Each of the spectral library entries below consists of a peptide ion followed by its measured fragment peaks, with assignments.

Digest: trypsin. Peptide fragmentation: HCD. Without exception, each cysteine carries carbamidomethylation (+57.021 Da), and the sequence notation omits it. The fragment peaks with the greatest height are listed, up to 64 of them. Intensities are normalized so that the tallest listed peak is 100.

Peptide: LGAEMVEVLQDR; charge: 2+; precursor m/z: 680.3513
- mass 145.061; RelativeIntensity 5
- mass 147.113; RelativeIntensity 17
- mass 157.097; RelativeIntensity 5
- mass 159.092; RelativeIntensity 8
- mass 171.113; RelativeIntensity 29; ion b2
- mass 175.119; RelativeIntensity 24; ion y1
- mass 187.087; RelativeIntensity 6
- mass 197.128; RelativeIntensity 19
- mass 199.181; RelativeIntensity 100
- mass 201.087; RelativeIntensity 9
- mass 201.123; RelativeIntensity 13
- mass 215.139; RelativeIntensity 20
- mass 223.108; RelativeIntensity 6
- mass 227.175; RelativeIntensity 59
- mass 229.118; RelativeIntensity 6
- mass 242.150; RelativeIntensity 23; ion b3
- mass 243.134; RelativeIntensity 16
- mass 258.109; RelativeIntensity 16; ion int(GAE)
- mass 260.140; RelativeIntensity 24
- mass 274.103; RelativeIntensity 16
- mass 288.135; RelativeIntensity 9
- mass 299.062; RelativeIntensity 5
- mass 343.198; RelativeIntensity 5; ion a4
- mass 356.219; RelativeIntensity 28
- mass 357.178; RelativeIntensity 6; ion int(LQD)
- mass 371.193; RelativeIntensity 19; ion b4
- mass 418.207; RelativeIntensity 18; ion y3
- mass 426.236; RelativeIntensity 7
- mass 430.231; RelativeIntensity 6
- mass 431.174; RelativeIntensity 6
- mass 494.229; RelativeIntensity 13
- mass 531.289; RelativeIntensity 25; ion y4
- mass 630.356; RelativeIntensity 42; ion y5
- mass 662.310; RelativeIntensity 5
- mass 686.314; RelativeIntensity 8
- mass 695.304; RelativeIntensity 6
- mass 713.361; RelativeIntensity 39
- mass 741.387; RelativeIntensity 7; ion y6-H2O
- mass 759.403; RelativeIntensity 69; ion y6
- mass 777.360; RelativeIntensity 53
- mass 792.365; RelativeIntensity 13
- mass 794.392; RelativeIntensity 5
- mass 809.401; RelativeIntensity 14
- mass 827.406; RelativeIntensity 19
- mass 858.470; RelativeIntensity 80; ion y7
- mass 874.144; RelativeIntensity 5
- mass 875.522; RelativeIntensity 15
- mass 891.404; RelativeIntensity 33
- mass 940.503; RelativeIntensity 6
- mass 949.474; RelativeIntensity 7
- mass 964.431; RelativeIntensity 7
- mass 972.479; RelativeIntensity 5; ion y8-NH3
- mass 988.607; RelativeIntensity 14
- mass 989.501; RelativeIntensity 44; ion y8
- mass 1002.456; RelativeIntensity 6
- mass 1004.481; RelativeIntensity 13
- mass 1064.480; RelativeIntensity 5
- mass 1069.542; RelativeIntensity 27
- mass 1072.477; RelativeIntensity 14
- mass 1115.505; RelativeIntensity 5
- mass 1118.545; RelativeIntensity 22; ion y9
- mass 1133.536; RelativeIntensity 24
- mass 1189.576; RelativeIntensity 5; ion y10
- mass 1246.621; RelativeIntensity 20; ion y11
How sure: near certain

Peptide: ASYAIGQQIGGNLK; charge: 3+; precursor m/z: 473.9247
- mass 147.113; RelativeIntensity 11; ion y1
- mass 157.133; RelativeIntensity 10; ion int(AI-CO)
- mass 159.076; RelativeIntensity 8; ion b2
- mass 169.061; RelativeIntensity 5
- mass 175.119; RelativeIntensity 7
- mass 184.071; RelativeIntensity 5
- mass 185.128; RelativeIntensity 5; ion int(AI)
- mass 185.165; RelativeIntensity 12
- mass 186.087; RelativeIntensity 16; ion int(GQ)
- mass 197.128; RelativeIntensity 5
- mass 201.123; RelativeIntensity 4
- mass 207.112; RelativeIntensity 6; ion int(YA-CO)
- mass 213.159; RelativeIntensity 6
- mass 214.154; RelativeIntensity 3
- mass 223.107; RelativeIntensity 7; ion int(SY-CO)
- mass 229.093; RelativeIntensity 23; ion int(GGN)
- mass 235.107; RelativeIntensity 10; ion int(YA)
- mass 240.097; RelativeIntensity 5
- mass 251.103; RelativeIntensity 6; ion int(SY)
- mass 257.124; RelativeIntensity 3; ion int(QQ)
- mass 260.197; RelativeIntensity 8; ion y2
- mass 288.202; RelativeIntensity 11
- mass 297.119; RelativeIntensity 10
- mass 297.155; RelativeIntensity 3
- mass 299.171; RelativeIntensity 5; ion int(IGQ)
- mass 304.129; RelativeIntensity 27; ion b3-H2O
- mass 308.160; RelativeIntensity 4
- mass 314.146; RelativeIntensity 6; ion int(GQQ)
- mass 314.183; RelativeIntensity 9
- mass 322.140; RelativeIntensity 26; ion b3
- mass 342.176; RelativeIntensity 10; ion int(IGGN)
- mass 356.209; RelativeIntensity 6
- mass 358.137; RelativeIntensity 6
- mass 360.676; RelativeIntensity 4
- mass 365.181; RelativeIntensity 9; ion a4
- mass 374.240; RelativeIntensity 4; ion y3
- mass 375.166; RelativeIntensity 5; ion b4-H2O
- mass 393.176; RelativeIntensity 28; ion b4
- mass 429.246; RelativeIntensity 4; ion y8 2+
- mass 431.263; RelativeIntensity 10; ion y4
- mass 456.292; RelativeIntensity 10
- mass 463.246; RelativeIntensity 5
- mass 471.257; RelativeIntensity 3; ion y5-NH3
- mass 476.222; RelativeIntensity 5
- mass 478.266; RelativeIntensity 4; ion a5
- mass 488.283; RelativeIntensity 100; ion y5
- mass 506.260; RelativeIntensity 8; ion b5
- mass 520.760; RelativeIntensity 4
- mass 549.270; RelativeIntensity 11
- mass 570.383; RelativeIntensity 3
- mass 601.366; RelativeIntensity 38; ion y6
- mass 605.810; RelativeIntensity 5
- mass 623.294; RelativeIntensity 6
- mass 627.320; RelativeIntensity 12
- mass 711.417; RelativeIntensity 4
- mass 712.398; RelativeIntensity 17; ion y7-NH3
- mass 720.346; RelativeIntensity 16
- mass 729.426; RelativeIntensity 8; ion y7
- mass 740.402; RelativeIntensity 10
- mass 802.383; RelativeIntensity 4
- mass 880.455; RelativeIntensity 4
- mass 897.471; RelativeIntensity 6; ion y9-NH3
- mass 914.505; RelativeIntensity 14; ion y9
- mass 1097.532; RelativeIntensity 4
How sure: near certain

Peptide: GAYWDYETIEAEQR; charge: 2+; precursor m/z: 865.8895
- mass 159.092; RelativeIntensity 49; ion imm(W)
- mass 175.119; RelativeIntensity 25; ion y1
- mass 185.092; RelativeIntensity 5
- mass 191.082; RelativeIntensity 10
- mass 199.180; RelativeIntensity 25
- mass 212.103; RelativeIntensity 11
- mass 227.175; RelativeIntensity 12
- mass 229.118; RelativeIntensity 10
- mass 230.113; RelativeIntensity 13
- mass 244.140; RelativeIntensity 22
- mass 245.076; RelativeIntensity 17
- mass 288.204; RelativeIntensity 5
- mass 292.129; RelativeIntensity 24; ion b3
- mass 302.111; RelativeIntensity 10; ion int(WD)
- mass 303.177; RelativeIntensity 26; ion y2
- mass 322.154; RelativeIntensity 14; ion int(YW-CO)
- mass 325.186; RelativeIntensity 5
- mass 342.203; RelativeIntensity 14
- mass 350.149; RelativeIntensity 15; ion int(YW)
- mass 395.192; RelativeIntensity 13
- mass 401.288; RelativeIntensity 17
- mass 407.156; RelativeIntensity 5
- mass 432.218; RelativeIntensity 5; ion y3
- mass 450.215; RelativeIntensity 5; ion a4
- mass 465.174; RelativeIntensity 20; ion int(YWD)
- mass 471.249; RelativeIntensity 8
- mass 478.209; RelativeIntensity 10; ion b4
- mass 487.227; RelativeIntensity 12
- mass 503.256; RelativeIntensity 35; ion y4
- mass 557.375; RelativeIntensity 5
- mass 593.231; RelativeIntensity 5; ion b5
- mass 600.311; RelativeIntensity 9
- mass 614.288; RelativeIntensity 14; ion y5-H2O
- mass 632.298; RelativeIntensity 36; ion y5
- mass 717.405; RelativeIntensity 5
- mass 718.402; RelativeIntensity 5
- mass 731.349; RelativeIntensity 5
- mass 745.386; RelativeIntensity 29; ion y6
- mass 832.438; RelativeIntensity 20
- mass 842.381; RelativeIntensity 9
- mass 846.431; RelativeIntensity 68; ion y7
- mass 856.388; RelativeIntensity 10
- mass 856.892; RelativeIntensity 13
- mass 859.407; RelativeIntensity 24
- mass 947.461; RelativeIntensity 8
- mass 974.437; RelativeIntensity 26
- mass 975.468; RelativeIntensity 67; ion y8
- mass 1004.482; RelativeIntensity 67
- mass 1075.517; RelativeIntensity 54
- mass 1120.503; RelativeIntensity 5
- mass 1137.497; RelativeIntensity 38
- mass 1138.527; RelativeIntensity 99; ion y9
- mass 1203.582; RelativeIntensity 11
- mass 1253.563; RelativeIntensity 100; ion y10
- mass 1260.601; RelativeIntensity 42
- mass 1300.553; RelativeIntensity 11
- mass 1301.574; RelativeIntensity 16
- mass 1387.597; RelativeIntensity 23
- mass 1389.620; RelativeIntensity 24
- mass 1390.643; RelativeIntensity 9
- mass 1439.659; RelativeIntensity 21
- mass 1440.645; RelativeIntensity 29
- mass 1500.675; RelativeIntensity 16
- mass 1504.668; RelativeIntensity 25
How sure: near certain

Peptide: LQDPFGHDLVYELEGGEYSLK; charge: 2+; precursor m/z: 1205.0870
- mass 147.113; RelativeIntensity 15; ion y1
- mass 242.149; RelativeIntensity 12; ion b2
- mass 244.092; RelativeIntensity 12; ion int(QD)
- mass 260.197; RelativeIntensity 13; ion y2
- mass 293.113; RelativeIntensity 6; ion int(YE)
- mass 310.112; RelativeIntensity 7; ion int(GHD)
- mass 347.229; RelativeIntensity 28; ion y3
- mass 357.176; RelativeIntensity 21; ion b3
- mass 411.217; RelativeIntensity 7
- mass 439.207; RelativeIntensity 9; ion int(PFGH)
- mass 510.291; RelativeIntensity 33; ion y4
- mass 522.267; RelativeIntensity 7
- mass 554.234; RelativeIntensity 27; ion int(PFGHD)
- mass 639.332; RelativeIntensity 12; ion y5
- mass 658.316; RelativeIntensity 8; ion b6
- mass 667.318; RelativeIntensity 16; ion int(PFGHDL)
- mass 669.247; RelativeIntensity 7
- mass 696.354; RelativeIntensity 11; ion y6
- mass 753.377; RelativeIntensity 49; ion y7
- mass 766.387; RelativeIntensity 20
- mass 767.385; RelativeIntensity 21; ion a7
- mass 782.335; RelativeIntensity 8
- mass 795.377; RelativeIntensity 21; ion b7
- mass 864.406; RelativeIntensity 7; ion y8-H2O
- mass 881.410; RelativeIntensity 9
- mass 882.419; RelativeIntensity 31; ion y8
- mass 904.940; RelativeIntensity 6; ion y16 2+
- mass 910.405; RelativeIntensity 26; ion b8
- mass 929.453; RelativeIntensity 6
- mass 995.499; RelativeIntensity 34; ion y9
- mass 1017.989; RelativeIntensity 8; ion y18-H2O 2+
- mass 1018.494; RelativeIntensity 13; ion y18-NH3 2+
- mass 1023.486; RelativeIntensity 25; ion b9
- mass 1026.999; RelativeIntensity 60; ion y18 2+
- mass 1027.499; RelativeIntensity 100; ion y18 2+ 13C
- mass 1058.498; RelativeIntensity 10
- mass 1076.004; RelativeIntensity 6; ion y19-NH3 2+
- mass 1084.509; RelativeIntensity 15; ion y19 2+
- mass 1106.529; RelativeIntensity 6; ion y10-H2O
- mass 1122.555; RelativeIntensity 40; ion b10
- mass 1124.551; RelativeIntensity 32; ion y10
- mass 1140.536; RelativeIntensity 6
- mass 1171.567; RelativeIntensity 7
- mass 1196.079; RelativeIntensity 8; ion parent-H2O 2+
- mass 1196.572; RelativeIntensity 14; ion parent-NH3 2+
- mass 1285.618; RelativeIntensity 15; ion b11
- mass 1287.610; RelativeIntensity 64; ion y11
- mass 1300.598; RelativeIntensity 7
- mass 1386.681; RelativeIntensity 27; ion y12
- mass 1414.672; RelativeIntensity 23; ion b12
- mass 1415.659; RelativeIntensity 23
- mass 1499.760; RelativeIntensity 25; ion y13
- mass 1527.740; RelativeIntensity 13; ion b13
- mass 1528.749; RelativeIntensity 14; ion b13 13C
- mass 1543.717; RelativeIntensity 8
- mass 1614.793; RelativeIntensity 29; ion y14
- mass 1615.796; RelativeIntensity 33; ion y14 13C
- mass 1656.784; RelativeIntensity 16; ion b14
- mass 1751.853; RelativeIntensity 14; ion y15
- mass 1808.864; RelativeIntensity 16; ion y16
- mass 1809.871; RelativeIntensity 21; ion y16 13C
- mass 1899.879; RelativeIntensity 9; ion b17
- mass 2053.023; RelativeIntensity 9
- mass 2054.978; RelativeIntensity 8
How sure: near certain